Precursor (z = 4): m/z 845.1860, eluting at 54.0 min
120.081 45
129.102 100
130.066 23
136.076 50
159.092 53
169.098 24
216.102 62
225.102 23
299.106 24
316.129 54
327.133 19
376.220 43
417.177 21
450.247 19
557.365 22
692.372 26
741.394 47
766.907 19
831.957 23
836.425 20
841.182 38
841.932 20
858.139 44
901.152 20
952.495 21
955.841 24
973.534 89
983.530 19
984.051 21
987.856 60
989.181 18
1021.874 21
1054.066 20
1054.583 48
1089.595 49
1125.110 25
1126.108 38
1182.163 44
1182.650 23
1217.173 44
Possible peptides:
1. WETPYMHALAAAASSKGGRVLEVGFGMAIAASK (90%)
Mods: none; Formula: C151H237N41O43S2; Calculated monoisotopic mass: 3376.7060 Da; Intensity explained: 45%; Backbone bonds with an ion: 10 of 32
Ion assignments:
* 129.102 = y1-H2O
* 987.856 = y30^3
* 316.129 = b2
* 159.092 = imm(W)
* 136.076 = imm(Y)
* 1089.595 = y23^2
* 120.081 = imm(F)
* 1217.173 = y26^2
* 376.220 = y4
* 1125.110 = y24^2
* 831.957 = y17^2
* 417.177 = b3
* 952.495 = y10
* 1054.066 = y22^2
* 901.152 = y28^3

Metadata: The sample was prepared from Homo sapiens. Protein cleavage by trypsin. Ion dissociation was performed by HCD.